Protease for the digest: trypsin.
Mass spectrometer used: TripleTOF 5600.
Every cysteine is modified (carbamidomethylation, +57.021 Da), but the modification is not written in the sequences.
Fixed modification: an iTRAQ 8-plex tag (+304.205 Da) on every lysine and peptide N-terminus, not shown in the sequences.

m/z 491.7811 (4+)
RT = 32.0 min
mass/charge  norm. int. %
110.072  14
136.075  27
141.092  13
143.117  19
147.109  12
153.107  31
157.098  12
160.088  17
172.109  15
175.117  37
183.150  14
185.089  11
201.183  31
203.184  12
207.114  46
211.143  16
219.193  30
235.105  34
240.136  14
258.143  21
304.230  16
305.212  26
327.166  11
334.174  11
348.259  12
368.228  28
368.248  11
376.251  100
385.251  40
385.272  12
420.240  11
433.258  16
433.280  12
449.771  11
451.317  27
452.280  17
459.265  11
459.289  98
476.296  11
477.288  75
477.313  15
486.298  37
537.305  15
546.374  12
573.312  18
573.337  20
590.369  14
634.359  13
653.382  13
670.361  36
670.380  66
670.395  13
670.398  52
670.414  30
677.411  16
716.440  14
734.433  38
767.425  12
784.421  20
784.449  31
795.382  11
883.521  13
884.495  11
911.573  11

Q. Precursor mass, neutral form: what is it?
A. The m/z less the proton mass (1.00728), all multiplied by 4, is 1963.095 Da.

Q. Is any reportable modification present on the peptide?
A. No reportable modification.

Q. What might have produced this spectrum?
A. ATLSGISFVNPSTPIR (prob. 0.99)

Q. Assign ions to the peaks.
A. [(175.117, "y1 +R"), (385.251, "y3 +PI"), (486.298, "y4 +T"), (573.337, "y5 +S"), (670.395, "y6 +P"), (784.421, "y7 +N"), (376.251, "b1 +A"), (477.288, "b2 +T"), (590.369, "b3 +L"), (677.411, "b4 +S"), (734.433, "b5 +G"), (368.228, "y3-NH3"), (459.289, "b2-H2O"), (348.259, "a1"), (258.143, "int(LSG)"), (334.174, "int(SFV)"), (305.212, "tag ion")]

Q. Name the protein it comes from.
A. Monocopper oxidase-like protein (Ahy_B01g053834, A0A445ASR0), residues 391 to 406; number of other genes with the same peptide: 1.

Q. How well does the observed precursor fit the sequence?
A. We calculate m/z 491.7834, so the error is -4.7 ppm.